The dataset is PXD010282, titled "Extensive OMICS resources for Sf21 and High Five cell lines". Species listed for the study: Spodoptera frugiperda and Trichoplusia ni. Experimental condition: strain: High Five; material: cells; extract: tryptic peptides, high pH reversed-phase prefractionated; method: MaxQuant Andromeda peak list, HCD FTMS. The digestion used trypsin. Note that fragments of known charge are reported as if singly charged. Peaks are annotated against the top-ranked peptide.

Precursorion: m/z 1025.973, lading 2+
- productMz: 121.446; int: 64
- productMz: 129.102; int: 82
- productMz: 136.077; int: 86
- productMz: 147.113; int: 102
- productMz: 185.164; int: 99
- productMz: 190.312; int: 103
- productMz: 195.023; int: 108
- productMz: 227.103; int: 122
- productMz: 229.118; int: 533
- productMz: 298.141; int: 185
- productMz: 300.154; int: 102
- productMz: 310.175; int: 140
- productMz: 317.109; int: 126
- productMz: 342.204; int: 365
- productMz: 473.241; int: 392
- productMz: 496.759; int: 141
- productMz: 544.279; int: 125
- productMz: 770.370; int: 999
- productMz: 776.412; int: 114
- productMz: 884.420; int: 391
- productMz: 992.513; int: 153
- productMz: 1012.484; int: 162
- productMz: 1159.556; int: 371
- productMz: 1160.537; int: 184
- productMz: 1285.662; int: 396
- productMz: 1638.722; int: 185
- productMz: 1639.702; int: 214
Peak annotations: y1 (147.11), y2 (310.18), y3 (473.24), y4 (544.28), y6 (770.37), y7 (884.42), y8 (1012.48), y9 (1159.56), y13 (1638.72), b2 (229.12), b3 (342.20), y1-H2O (129.10), int. PE (227.10), int. PEA (298.14), int. DLA (300.15), int. SDN (317.11), imm. Y (136.08)
Peptide: LDLASDNYFQNPEAYYK, 0.99
Chemical formula: C94H131N21O31 | Share of listed intensity explained: 74% | Bonds covered: 11 of 16 | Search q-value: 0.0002 | Residues the ladder does not order: L1-D2, S5-Y8, P12-E13